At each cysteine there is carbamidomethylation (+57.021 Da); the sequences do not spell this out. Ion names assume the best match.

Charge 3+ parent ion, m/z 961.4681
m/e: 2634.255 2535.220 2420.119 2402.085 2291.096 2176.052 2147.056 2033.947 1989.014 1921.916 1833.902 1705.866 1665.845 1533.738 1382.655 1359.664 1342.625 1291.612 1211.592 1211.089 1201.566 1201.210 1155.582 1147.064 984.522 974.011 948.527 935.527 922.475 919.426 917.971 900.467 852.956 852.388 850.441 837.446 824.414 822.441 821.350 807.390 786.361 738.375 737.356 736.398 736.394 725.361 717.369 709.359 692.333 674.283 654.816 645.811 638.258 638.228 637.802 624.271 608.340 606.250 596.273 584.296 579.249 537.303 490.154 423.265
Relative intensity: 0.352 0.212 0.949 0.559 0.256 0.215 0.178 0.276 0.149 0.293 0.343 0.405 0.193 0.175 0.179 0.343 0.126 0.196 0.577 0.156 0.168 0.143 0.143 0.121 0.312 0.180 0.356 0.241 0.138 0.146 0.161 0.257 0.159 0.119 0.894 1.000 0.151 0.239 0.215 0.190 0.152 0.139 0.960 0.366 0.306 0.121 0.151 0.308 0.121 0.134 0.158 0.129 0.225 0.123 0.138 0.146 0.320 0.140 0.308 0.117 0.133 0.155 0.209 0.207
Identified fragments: {"423.265": "y(3) +YIK", "537.303": "y(4) +N", "608.340": "y(5) +A", "736.398": "y(7) +GA", "837.446": "y(8) +T", "984.522": "y(9) +F", "1155.582": "y(11) +GN", "1359.664": "y(13) +FG", "1211.592": "y(22)++", "624.271": "b(5)", "737.356": "b(6) +L", "850.441": "b(7) +I", "2535.220": "y(23)-H2O", "596.273": "a(5)", "709.359": "a(6)", "822.441": "a(7)"}
Call: LSEMYLILAECEAFGGNFTGAANYIK
Confidence: 90%
Not ruled out: n/a
Mods: only the fixed ones | Theoretical neutral mass: 2881.3667 Da | Precursor error: +5.5 ppm | Share of listed intensity explained: 39% | Cleavages seen: 12 of 25 | From protein: RagB/SusD family nutrient uptake outer membrane protein (D1632_03600, A0A3M7LG37) | Position in protein: 411-436 | Protein's organism: Chryseobacterium nematophagum | Measured neutral mass: 2881.382 Da | Stretches of unproven order: L1-M4, L8-A13, F14-G15, G16-N17, G20-A21, Y24-K26

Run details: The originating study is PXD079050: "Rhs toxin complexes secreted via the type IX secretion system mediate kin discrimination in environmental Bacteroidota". Sample origin: Chryseobacterium nematophagum. Recorded for this sample: material: culture supernatant (secreted proteins); time: overnight culture; extract: TCA precipitation. enzyme=trypsin. Acquired on timsTOF HT.